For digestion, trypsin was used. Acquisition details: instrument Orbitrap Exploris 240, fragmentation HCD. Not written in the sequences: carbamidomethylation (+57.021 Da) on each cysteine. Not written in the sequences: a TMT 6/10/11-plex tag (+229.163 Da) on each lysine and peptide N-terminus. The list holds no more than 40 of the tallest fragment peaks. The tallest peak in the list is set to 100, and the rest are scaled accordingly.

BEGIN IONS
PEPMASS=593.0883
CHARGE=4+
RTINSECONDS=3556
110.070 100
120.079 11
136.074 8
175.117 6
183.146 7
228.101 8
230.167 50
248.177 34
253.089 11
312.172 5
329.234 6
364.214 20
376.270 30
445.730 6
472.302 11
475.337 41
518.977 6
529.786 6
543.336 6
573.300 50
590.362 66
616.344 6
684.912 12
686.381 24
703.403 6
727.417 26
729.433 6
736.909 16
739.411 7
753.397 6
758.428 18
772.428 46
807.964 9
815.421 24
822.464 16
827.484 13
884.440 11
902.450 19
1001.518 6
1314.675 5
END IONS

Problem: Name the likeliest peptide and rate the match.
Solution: VEDLESVGKGAVHDVK
P(correct): 99%

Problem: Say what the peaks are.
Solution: 110.070: imm H, 590.362: y3, 230.167: tag ion, 573.300: b3, 772.428: b11(2+), 475.337: y2, 376.270: y1, 727.417: y4, 686.381: b4, 815.421: b5, 364.214: y4(2+), 902.450: b6, 736.909: b10(2+), 684.912: y9(2+), 472.302: int. GKG, 253.089: int. HD, 884.440: b6-H2O, 518.977: y11(3+), 329.234: b1, 543.336: int. GKGA, 1001.518: b7

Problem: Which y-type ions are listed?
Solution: y1, y2, y3, y4, y9 and y11.

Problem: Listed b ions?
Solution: b1, b3, b4, b5, b6, b7, b10 and b11.